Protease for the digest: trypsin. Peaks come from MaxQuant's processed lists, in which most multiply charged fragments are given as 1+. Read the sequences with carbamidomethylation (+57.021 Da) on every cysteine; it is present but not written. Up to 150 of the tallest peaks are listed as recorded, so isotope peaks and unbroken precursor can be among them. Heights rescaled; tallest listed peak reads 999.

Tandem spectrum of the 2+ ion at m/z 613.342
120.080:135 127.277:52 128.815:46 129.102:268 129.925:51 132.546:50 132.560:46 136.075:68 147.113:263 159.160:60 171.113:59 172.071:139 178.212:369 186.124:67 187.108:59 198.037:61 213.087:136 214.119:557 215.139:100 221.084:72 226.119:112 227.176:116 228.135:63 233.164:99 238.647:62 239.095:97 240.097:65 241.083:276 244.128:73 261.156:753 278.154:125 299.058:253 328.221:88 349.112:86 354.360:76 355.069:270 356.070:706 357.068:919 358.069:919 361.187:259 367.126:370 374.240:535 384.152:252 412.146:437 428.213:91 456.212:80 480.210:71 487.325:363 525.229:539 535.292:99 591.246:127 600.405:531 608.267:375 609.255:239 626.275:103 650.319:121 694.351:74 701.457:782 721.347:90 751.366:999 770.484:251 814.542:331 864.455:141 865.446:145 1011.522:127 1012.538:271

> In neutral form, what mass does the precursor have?
1224.669 Da, i.e. (m/z − 1.00728) × 2.

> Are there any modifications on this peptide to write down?
Yes, it is modified: cyclisation to pyroglutamate on the N-terminus.

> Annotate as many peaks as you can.
- 147.113: y1
- 261.156: y2
- 374.240: y3
- 487.325: y4
- 600.405: y5
- 701.457: y6
- 814.542: y7
- 241.083: b2
- 412.146: b4
- 525.229: b5
- 626.275: b6
- 129.102: y1-18
- 244.128: y2-17
- 608.267: b6-18
- 609.255: b6-17
- 721.347: b7-18
- 213.087: a2
- 384.152: a4
- 328.221: int LTL

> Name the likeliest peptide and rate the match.
(-17.03)-QEGNLTLLLNK
How sure: high
Also possible: nothing close

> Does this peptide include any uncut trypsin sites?
No missed sites.

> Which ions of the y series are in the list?
y1, y2, y3, y4, y5, y6 and y7.